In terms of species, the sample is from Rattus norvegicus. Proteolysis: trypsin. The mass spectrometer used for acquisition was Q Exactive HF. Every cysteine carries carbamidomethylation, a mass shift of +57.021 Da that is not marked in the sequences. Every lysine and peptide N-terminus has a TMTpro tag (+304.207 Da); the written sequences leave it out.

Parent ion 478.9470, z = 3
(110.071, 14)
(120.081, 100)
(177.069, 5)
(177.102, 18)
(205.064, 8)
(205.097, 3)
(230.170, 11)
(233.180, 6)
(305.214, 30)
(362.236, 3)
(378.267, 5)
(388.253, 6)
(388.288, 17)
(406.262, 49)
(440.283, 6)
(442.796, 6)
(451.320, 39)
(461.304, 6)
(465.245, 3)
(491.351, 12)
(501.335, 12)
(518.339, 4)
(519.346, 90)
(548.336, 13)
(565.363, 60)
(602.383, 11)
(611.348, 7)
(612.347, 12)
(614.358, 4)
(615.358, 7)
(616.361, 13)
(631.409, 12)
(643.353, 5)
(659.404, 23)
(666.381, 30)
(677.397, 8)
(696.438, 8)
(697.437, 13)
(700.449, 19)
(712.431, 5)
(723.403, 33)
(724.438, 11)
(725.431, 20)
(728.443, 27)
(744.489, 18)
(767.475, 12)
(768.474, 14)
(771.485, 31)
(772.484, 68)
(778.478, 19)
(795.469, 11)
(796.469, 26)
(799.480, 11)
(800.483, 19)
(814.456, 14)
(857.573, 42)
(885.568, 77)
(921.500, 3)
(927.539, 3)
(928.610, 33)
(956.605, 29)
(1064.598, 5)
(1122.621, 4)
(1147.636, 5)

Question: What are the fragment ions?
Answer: 451.320 is y1 +K | 565.363 is y2 +N | 712.431 is y3 +F | 406.262 is b1 +T | 519.346 is b2 +I | 666.381 is b3 +M(ox) | 723.403 is b4 +G | 548.336 is y2-17 | 501.335 is b2-18 | 602.383 is b3-64 | 659.404 is b4-64 | 378.267 is a1 | 491.351 is a2 | 120.081 is imm. F | 305.214 is tag ion

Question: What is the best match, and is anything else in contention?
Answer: TIM(ox)GFNK (prob. 0.99)

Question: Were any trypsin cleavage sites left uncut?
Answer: None were missed.